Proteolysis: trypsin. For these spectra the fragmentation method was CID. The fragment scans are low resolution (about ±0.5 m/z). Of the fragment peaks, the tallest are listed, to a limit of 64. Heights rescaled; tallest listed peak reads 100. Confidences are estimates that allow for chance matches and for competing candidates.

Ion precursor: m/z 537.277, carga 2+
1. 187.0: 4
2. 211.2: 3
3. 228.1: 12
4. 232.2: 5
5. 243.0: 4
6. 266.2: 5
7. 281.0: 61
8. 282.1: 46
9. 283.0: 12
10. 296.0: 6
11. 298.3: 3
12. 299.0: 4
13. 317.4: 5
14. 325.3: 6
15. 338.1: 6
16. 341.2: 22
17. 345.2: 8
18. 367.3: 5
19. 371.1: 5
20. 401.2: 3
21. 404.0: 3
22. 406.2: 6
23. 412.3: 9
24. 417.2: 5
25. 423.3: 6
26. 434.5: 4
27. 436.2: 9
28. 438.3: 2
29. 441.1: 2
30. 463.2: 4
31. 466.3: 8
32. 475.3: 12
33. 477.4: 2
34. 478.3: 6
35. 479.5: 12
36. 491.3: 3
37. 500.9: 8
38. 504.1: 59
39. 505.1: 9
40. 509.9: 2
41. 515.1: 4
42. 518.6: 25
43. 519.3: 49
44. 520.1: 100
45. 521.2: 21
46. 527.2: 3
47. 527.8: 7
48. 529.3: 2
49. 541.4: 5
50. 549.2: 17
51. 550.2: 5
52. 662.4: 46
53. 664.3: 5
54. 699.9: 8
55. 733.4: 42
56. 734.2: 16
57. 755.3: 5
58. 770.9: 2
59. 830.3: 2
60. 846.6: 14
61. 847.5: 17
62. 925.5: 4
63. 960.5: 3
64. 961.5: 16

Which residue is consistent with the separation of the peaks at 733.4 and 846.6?
Difference 113.2, in line with leucine or isoleucine (L/I) (residue mass 113.1).

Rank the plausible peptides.
* LNIALDDDGK, very high

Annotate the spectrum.
b2-NH3 211.2; b2 228.1; b3 341.2; y7²⁺ 367.3; b4 412.3; y4-NH3 417.2; y5 549.2; y5 isotope 550.2; y6 662.4; y7 733.4; y7 isotope 734.2; b7 755.3; y8 846.6; y9 960.5

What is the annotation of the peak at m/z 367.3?
m/z 367.3 is due to y7²⁺, that is, the last 7 residues (ALDDDGK), charge 2+.